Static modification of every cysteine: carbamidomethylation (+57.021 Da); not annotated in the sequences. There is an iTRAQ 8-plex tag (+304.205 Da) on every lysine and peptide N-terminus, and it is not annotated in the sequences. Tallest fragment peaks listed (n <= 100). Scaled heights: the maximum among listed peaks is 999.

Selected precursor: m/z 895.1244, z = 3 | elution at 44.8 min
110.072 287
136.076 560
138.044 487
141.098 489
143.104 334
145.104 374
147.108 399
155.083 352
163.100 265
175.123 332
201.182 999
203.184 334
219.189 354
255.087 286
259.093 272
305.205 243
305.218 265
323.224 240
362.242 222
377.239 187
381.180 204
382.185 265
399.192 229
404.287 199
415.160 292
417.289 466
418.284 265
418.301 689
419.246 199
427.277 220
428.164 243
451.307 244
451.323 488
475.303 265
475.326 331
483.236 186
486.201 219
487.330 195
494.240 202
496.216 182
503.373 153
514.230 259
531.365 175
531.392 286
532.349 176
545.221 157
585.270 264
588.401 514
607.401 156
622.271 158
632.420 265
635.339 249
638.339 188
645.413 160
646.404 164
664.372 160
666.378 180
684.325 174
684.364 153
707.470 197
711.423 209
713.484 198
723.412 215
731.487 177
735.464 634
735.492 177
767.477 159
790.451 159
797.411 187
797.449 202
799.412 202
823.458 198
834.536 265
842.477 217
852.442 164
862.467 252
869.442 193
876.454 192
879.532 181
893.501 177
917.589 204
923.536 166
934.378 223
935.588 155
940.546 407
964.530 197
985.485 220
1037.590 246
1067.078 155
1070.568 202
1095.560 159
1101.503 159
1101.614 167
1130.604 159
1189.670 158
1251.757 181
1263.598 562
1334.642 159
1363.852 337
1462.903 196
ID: GILFVTPGMEAYDGMIVGEHSR
Assignment confidence: highly likely, 90%
Precursor mass error: +2.3 ppm
Share of listed intensity explained: 19%
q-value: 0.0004
Protein match: Tr-type G domain-containing protein (Ahy_B03g066710, A0A445A4N8)
Position in protein: 581-602
Species: Arachis hypogaea
Measured neutral mass: 2682.351 Da
Peak assignments: 735.464 b4 | 1263.598 y11 | 136.076 imm. Y | 588.401 b3 | 475.326 b2 | 110.072 imm. H | 382.185 y3-NH3 | 834.536 b5 | 585.270 y5 | 985.485 y9 | 917.589 b6-H2O | 707.470 a4 | 797.411 y7 | 1334.642 y12 | 935.588 b6

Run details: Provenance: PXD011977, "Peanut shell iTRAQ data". Source organism: Arachis hypogaea. Conditions of this sample: run type: fraction series; material: shell; extract: high-pH reversed-phase peptide fraction; itraq channels: mixed treatment conditions. Proteins were cut into peptides with trypsin. Acquisition instrument: TripleTOF 5600.